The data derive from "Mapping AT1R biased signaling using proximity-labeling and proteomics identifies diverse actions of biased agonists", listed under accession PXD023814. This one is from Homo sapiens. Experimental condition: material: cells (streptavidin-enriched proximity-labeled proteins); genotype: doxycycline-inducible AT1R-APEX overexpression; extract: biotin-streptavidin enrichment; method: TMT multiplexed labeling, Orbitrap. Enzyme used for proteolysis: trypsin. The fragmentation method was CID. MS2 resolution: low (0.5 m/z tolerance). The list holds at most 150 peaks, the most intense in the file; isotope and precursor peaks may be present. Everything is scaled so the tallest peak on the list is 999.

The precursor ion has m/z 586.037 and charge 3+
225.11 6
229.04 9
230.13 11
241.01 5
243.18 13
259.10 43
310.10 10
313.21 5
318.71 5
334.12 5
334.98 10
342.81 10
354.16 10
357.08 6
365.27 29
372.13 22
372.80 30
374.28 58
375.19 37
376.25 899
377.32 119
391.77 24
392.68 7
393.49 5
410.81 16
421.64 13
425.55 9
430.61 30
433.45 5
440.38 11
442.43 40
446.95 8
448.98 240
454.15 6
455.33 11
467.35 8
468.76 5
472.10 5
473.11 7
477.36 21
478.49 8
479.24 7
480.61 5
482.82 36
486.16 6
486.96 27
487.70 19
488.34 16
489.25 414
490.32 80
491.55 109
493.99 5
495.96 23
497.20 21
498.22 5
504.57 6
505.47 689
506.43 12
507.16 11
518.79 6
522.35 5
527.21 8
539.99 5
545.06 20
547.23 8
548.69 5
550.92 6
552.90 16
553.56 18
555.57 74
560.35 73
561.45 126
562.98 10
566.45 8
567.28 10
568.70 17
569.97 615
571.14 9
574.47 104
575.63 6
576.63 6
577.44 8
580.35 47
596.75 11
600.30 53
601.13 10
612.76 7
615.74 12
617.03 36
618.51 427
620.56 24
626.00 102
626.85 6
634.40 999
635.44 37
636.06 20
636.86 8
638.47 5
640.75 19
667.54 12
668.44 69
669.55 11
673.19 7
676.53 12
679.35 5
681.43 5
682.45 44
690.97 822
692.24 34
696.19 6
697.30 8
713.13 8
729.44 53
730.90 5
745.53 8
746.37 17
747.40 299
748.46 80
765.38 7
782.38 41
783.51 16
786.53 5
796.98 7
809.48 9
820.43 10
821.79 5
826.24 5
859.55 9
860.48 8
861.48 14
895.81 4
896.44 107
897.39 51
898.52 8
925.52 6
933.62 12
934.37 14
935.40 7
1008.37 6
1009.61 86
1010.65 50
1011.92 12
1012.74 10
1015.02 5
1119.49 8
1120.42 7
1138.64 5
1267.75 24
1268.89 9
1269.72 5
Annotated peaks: y1+ (376.25) | y2+ (489.25) | y3+ (618.51) | y4+ (747.40) | y4++ (374.28) | y7++ (545.06) | b2+ (442.43) | b4+ (668.44) | b5+ (782.38) | b5++ (391.77) | b6+ (896.44) | b6++ (448.98) | b7+ (1009.61) | b7++ (505.47) | b8++ (569.97) | b9+ (1267.75) | b9++ (634.40) | b10++ (690.97) | y3-H2O+ (600.30) | y4-H2O+ (729.44) | y1+ isotope (377.32) | y2+ isotope (490.32) | y3-H2O+ isotope (601.13) | b4+ isotope (669.55) | y4+ isotope (748.46) | b5+ isotope (783.51) | b6+ isotope (897.39) | b7+ isotope (1010.65) | b9+ isotope (1268.89)
Top hit: [TMT6plex]-IVILNNLEELK[TMT6plex] - almost certain
Modifications: a TMT 6/10/11-plex tag on the N-terminus and a TMT 6/10/11-plex tag on K11
Formula: C75[13C]8H144N16[15N]2O22
Bonds covered: 8 of 10
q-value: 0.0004
From protein: Pleckstrin homology-like domain family B member 2 (PHLDB2, Q86SQ0)
Residues whose order the peaks leave open: I1-V2